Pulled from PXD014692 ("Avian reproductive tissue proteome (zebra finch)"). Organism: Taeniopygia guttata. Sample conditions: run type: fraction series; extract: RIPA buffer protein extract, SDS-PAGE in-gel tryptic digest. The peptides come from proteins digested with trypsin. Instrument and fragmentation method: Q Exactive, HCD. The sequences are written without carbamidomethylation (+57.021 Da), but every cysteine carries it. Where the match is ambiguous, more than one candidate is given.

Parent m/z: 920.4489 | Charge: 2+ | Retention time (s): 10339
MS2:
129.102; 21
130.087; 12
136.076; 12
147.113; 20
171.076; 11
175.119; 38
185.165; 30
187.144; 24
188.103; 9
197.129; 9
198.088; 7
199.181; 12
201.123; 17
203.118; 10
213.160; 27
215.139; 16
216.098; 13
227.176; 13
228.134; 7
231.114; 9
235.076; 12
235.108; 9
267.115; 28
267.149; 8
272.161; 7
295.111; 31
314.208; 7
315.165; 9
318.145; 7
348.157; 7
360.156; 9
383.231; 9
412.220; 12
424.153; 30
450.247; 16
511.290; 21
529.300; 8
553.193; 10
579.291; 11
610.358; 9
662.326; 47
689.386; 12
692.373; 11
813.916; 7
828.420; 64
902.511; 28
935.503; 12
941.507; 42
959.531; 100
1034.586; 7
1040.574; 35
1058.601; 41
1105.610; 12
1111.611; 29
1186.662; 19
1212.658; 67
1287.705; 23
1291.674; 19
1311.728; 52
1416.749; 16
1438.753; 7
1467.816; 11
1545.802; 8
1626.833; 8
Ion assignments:
  175.119 y1
  231.114 b2-CH4SO
  267.115 a2
  295.111 b2
  360.156 b3-CH4SO
  424.153 b3
  450.247 y4
  553.193 b4
  579.291 y5
  692.373 y6
  902.511 y8
  959.531 y9
  1058.601 y10
  1186.662 y11
  1287.705 y12
  1416.749 y13
  1545.802 y14
Potential peptides:
1. M[Oxidation]FEETQVGPLLEAGFR | confident, 99%
Precursor mass error: -2.2 ppm; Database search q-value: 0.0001; Protein's organism: Taeniopygia guttata
Further peaks fit a co-eluting peptide: TIGTGVVTAVLPLEQADR (2+), giving b2 215.139, b3 272.161, b6 529.300, y7 828.420, y8 941.507, y9 1040.574, y10 1111.611, y11 1212.658, y12 1311.728, y14 1467.816